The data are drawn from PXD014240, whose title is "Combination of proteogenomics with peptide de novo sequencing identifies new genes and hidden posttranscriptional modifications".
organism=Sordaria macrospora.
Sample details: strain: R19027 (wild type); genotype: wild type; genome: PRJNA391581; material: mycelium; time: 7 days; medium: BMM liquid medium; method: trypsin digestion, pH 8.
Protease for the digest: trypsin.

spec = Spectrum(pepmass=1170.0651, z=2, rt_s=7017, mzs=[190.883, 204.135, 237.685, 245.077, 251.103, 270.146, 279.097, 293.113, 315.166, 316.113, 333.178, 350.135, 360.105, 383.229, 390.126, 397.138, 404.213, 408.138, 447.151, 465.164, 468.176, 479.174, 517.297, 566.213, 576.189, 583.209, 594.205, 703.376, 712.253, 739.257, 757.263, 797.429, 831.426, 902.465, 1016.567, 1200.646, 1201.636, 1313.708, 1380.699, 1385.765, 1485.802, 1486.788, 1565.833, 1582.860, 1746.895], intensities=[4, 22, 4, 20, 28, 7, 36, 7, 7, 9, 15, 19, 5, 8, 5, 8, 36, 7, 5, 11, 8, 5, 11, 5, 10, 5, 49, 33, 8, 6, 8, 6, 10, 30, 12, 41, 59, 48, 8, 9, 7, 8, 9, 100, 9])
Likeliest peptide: DYADEYPTALGQLAQWLAEGK
Match probability: 0.99
Modified residues: none | Theoretical neutral mass: 2338.1117 Da | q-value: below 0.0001 | Taxon: Sordaria macrospora | Precursor neutral mass: 2338.116 Da | Specificity: one end was not made by the enzyme | Residues the ladder does not order: D1-Y2, T8-A9, G11-L13, G20-K21
Interpreted peaks:
* 204.135 = y2
* 245.077 = DE internal
* 251.103 = a2
* 270.146 = PTA internal
* 279.097 = b2
* 293.113 = EY internal
* 315.166 = y3-H2O
* 316.113 = ADE internal
* 333.178 = y3
* 350.135 = b3
* 383.229 = PTAL internal
* 390.126 = DEY-H2O internal
* 404.213 = y4
* 408.138 = DEY internal
* 447.151 = b4-H2O
* 465.164 = b4
* 479.174 = YADE internal
* 517.297 = y5
* 576.189 = b5-H2O
* 594.205 = b5
* 703.376 = y6
* 739.257 = b6-H2O
* 757.263 = b6
* 831.426 = y7
* 902.465 = y8
* 1200.646 = y11
* 1313.708 = y12
* 1485.802 = y14
* 1565.833 = y15-NH3
* 1582.860 = y15